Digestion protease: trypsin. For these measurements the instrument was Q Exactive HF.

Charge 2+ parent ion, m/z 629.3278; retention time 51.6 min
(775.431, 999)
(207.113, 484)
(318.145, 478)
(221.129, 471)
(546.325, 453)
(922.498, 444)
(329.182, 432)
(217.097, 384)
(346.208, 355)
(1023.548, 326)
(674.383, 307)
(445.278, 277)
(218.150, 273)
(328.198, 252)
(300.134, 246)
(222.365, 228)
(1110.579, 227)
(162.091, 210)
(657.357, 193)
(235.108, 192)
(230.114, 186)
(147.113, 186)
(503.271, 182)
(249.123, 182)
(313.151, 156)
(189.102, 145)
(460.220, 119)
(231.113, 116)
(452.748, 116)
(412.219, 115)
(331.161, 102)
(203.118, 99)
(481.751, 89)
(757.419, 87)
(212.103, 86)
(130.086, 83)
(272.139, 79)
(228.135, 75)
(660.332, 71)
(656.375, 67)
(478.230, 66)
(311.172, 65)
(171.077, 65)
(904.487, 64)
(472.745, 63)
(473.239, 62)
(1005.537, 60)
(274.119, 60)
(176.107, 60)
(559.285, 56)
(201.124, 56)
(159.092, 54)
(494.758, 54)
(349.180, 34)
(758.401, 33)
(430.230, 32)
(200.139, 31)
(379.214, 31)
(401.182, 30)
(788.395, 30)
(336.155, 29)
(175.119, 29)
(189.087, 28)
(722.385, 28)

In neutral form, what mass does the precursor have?
Applying (m/z − 1.00728) × 2 yields 1256.641 Da.

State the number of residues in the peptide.
A total of 11 residues.

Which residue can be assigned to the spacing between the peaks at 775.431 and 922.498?
The spacing comes out at 147.067. That corresponds to phenylalanine (F), residue mass 147.068.

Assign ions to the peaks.
* 775.431 = y7
* 207.113 = a2
* 318.145 = b3-H2O
* 221.129 = int TF-CO
* 546.325 = y5
* 922.498 = y8
* 329.182 = y3-NH3
* 217.097 = b2-H2O
* 346.208 = y3
* 1023.548 = y9
* 674.383 = y6
* 445.278 = y4
* 218.150 = y2
* 328.198 = y3-H2O
* 1110.579 = y10
* 657.357 = y6-NH3
* 235.108 = b2
* 230.114 = int TQ
* 147.113 = y1
* 503.271 = y9-H2O++
* 249.123 = int TF
* 313.151 = int TQT-H2O
* 231.113 = int TF-H2O
* 452.748 = y8-H2O++
* 331.161 = int TQT
* 757.419 = y7-H2O
* 212.103 = int TQ-H2O
* 130.086 = y1-NH3
* 228.135 = int VQ
* 656.375 = y6-H2O
* 478.230 = int TFTQ
* 171.077 = int ST-H2O
* 904.487 = y8-H2O
* 1005.537 = y9-H2O
* 201.124 = y2-NH3
* 758.401 = y7-NH3
* 430.230 = int TQTV
* 200.139 = y2-H2O
* 379.214 = y7-H2O++
* 336.155 = b3
* 189.087 = int ST

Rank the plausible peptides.
- FSTFTQTVQAK [firm, 99%]